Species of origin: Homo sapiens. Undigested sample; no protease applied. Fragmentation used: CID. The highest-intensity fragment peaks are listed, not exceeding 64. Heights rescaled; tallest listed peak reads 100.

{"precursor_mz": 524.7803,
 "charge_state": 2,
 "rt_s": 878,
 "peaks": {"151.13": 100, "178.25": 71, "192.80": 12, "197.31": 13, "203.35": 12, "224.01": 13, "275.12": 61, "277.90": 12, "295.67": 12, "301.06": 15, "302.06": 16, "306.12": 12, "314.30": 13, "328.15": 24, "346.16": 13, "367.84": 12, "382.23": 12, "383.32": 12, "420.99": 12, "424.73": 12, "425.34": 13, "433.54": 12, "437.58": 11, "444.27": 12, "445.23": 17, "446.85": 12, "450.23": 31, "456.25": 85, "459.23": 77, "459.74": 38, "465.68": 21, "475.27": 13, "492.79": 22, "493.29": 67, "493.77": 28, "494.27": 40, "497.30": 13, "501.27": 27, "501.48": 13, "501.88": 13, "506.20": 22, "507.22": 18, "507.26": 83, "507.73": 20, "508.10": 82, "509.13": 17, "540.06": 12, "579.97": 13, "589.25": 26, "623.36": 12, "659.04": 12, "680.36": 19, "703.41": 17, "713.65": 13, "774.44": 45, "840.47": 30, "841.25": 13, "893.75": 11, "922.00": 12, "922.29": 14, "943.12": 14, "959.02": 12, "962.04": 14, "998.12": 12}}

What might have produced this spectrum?
HHAQDKSLL
Reliability: near certain

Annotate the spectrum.
mz,ion
456.25,y8^2+
459.23,b8^2+
275.12,b2
774.44,y7
450.23,b8-H2O^2+
589.25,b5
328.15,b3-H2O
703.41,y6
346.16,b3

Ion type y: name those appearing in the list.
y6, y7 and y8.

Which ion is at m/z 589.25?
It is b5 at m/z 589.25: the first 5 residues (HHAQD), charge 1+.